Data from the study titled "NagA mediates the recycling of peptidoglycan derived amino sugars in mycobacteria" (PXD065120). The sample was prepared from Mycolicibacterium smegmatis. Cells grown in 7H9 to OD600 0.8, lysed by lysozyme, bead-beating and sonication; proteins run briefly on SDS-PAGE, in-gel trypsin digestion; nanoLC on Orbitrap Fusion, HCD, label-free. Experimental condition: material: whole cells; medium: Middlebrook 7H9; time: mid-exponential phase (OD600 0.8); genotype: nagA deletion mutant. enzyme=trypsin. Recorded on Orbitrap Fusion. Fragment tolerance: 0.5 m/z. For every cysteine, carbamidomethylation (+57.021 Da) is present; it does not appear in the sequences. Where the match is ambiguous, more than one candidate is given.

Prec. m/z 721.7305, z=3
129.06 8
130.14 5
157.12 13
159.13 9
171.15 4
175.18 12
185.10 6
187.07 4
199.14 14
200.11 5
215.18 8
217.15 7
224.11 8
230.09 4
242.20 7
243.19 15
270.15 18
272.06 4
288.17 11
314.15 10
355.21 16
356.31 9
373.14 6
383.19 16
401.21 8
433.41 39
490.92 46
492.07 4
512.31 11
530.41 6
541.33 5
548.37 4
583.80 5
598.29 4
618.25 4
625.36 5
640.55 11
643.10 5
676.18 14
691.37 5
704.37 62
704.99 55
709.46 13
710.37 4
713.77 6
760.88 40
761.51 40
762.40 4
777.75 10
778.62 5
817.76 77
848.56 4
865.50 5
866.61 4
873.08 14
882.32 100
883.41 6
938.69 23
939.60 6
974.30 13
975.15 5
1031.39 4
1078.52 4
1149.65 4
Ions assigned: 175.18 y1, 541.33 y5, 709.46 y7, 355.21 y7++, 865.50 y8, 433.41 y8++, 548.37 y10++, 640.55 y12++, 676.18 y13++, 704.37 y14++, 760.88 y15++, 817.76 y16++, 882.32 y17++, 938.69 y18++, 974.30 y19++, 217.15 b2, 288.17 b3, 401.21 b4, 530.41 b5, 157.12 y1-H2O, 691.37 y7-H2O, 848.56 y8-NH3, 1149.65 y11-NH3, 873.08 y17-H2O++, 199.14 b2-H2O, 270.15 b3-H2O, 383.19 b4-H2O, 512.31 b5-H2O, 625.36 b6-H2O, 710.37 y7 iso1
Top hit: ESAIELLGALADDRPAPGLVR
How sure: almost certain
Calculated monoisotopic mass: 2162.1695 Da | Precursor error: +0.1 ppm | Explained intensity: 64% | Backbone bonds with an ion: 13 of 20 | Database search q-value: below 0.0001 | Protein: Polyketide synthase (pks, Q3L885) | Residues: 514-534 | Taxon: Mycolicibacterium smegmatis | Observed mass: 2162.170 Da